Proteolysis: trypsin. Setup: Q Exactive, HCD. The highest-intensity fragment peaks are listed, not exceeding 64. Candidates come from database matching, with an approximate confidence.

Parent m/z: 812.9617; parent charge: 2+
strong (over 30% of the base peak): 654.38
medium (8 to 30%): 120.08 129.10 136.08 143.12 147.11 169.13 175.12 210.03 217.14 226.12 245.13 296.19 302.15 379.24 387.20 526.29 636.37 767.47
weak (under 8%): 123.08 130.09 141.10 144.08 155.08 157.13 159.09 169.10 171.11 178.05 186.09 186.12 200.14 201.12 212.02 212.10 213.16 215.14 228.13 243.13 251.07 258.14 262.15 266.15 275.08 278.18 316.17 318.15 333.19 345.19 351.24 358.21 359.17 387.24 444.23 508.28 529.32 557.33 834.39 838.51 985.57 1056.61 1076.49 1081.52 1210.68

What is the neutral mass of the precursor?
Taking the proton mass 1.00728 off the m/z and then multiplying by 2 gives 1623.909 Da.

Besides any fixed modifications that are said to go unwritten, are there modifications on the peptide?
The answer is no.

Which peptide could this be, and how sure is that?
LMGIGPAFAIPPALEK
Confidence in the match: secure
Close rivals: none close

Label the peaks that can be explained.
y1 147.11
y5 557.33
y6 654.38
y7 767.47
y8 838.51
y9 985.57
y10 1056.61
y12 1210.68
b2 245.13
b3 302.15
y1-H2O 129.10
y1-NH3 130.09
y2-H2O 258.14
y6-H2O 636.37
a2 217.14
int PA-CO 141.10
int GI-CO 143.12
int GP 155.08
int PA 169.10
int GI 171.11
int LE-CO 215.14
int GPA 226.12
int GIG 228.13
int LE 243.13
int PPA 266.15
int PAF 316.17
int MGIG 359.17
int AIPP 379.24
int PAFA 387.20
int PPALE 508.28
imm F 120.08

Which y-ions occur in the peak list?
y1, y5, y6, y7, y8, y9, y10 and y12.

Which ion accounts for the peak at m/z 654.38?
The ion y6 gives the peak at m/z 654.38; it corresponds to the last 6 residues (PPALEK), charge 1+.